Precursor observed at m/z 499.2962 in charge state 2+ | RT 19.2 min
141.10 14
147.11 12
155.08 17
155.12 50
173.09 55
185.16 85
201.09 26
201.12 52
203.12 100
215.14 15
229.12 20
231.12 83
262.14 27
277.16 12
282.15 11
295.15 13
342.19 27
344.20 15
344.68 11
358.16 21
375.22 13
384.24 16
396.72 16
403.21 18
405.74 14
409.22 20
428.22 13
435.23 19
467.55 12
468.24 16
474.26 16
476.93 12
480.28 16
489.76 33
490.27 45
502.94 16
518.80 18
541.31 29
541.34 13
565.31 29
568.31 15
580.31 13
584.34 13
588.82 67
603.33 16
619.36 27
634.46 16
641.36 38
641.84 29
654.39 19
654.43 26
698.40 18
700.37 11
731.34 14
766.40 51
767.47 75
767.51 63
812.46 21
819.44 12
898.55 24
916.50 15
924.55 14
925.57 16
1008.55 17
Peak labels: 203.12 (a2); 231.12 (b2); 767.47 (y7); 541.31 (y5); 654.39 (y6); 384.24 (y7^2+); 344.20 (b3); 428.22 (y4)
Proposed sequence: VMILITDGK(+8)
Confidence: 98%
Modifications: a heavy SILAC label on K9 | Molecular formula: C38[13C]6H80N8[15N]2O13S | Monoisotopic mass: 996.5769 Da | Precursor error: +0.9 ppm | Bonds covered: 4 of 8 | From protein: Collagen alpha-1(XII) chain (COL12A1, Q99715) | Residues the ladder does not order: V1-M2, T6-K9

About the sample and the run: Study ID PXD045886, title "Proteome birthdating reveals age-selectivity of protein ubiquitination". Material from Homo sapiens was analysed. Cell lysis in urea, trypsin or Lys-C digestion (S-Trap), optional Ke-GG antibody enrichment of ubiquitin remnant peptides or high-pH StageTip fractionation; nanoLC C18 120 min gradient on Orbitrap Fusion Lumos, DDA with 500K MS1 for NeuCode quantification. Recorded for this sample: treatment: vehicle (DMSO). The proteins underwent trypsin digestion. Fragment spectra were generated by HCD and measured on Orbitrap Fusion Lumos.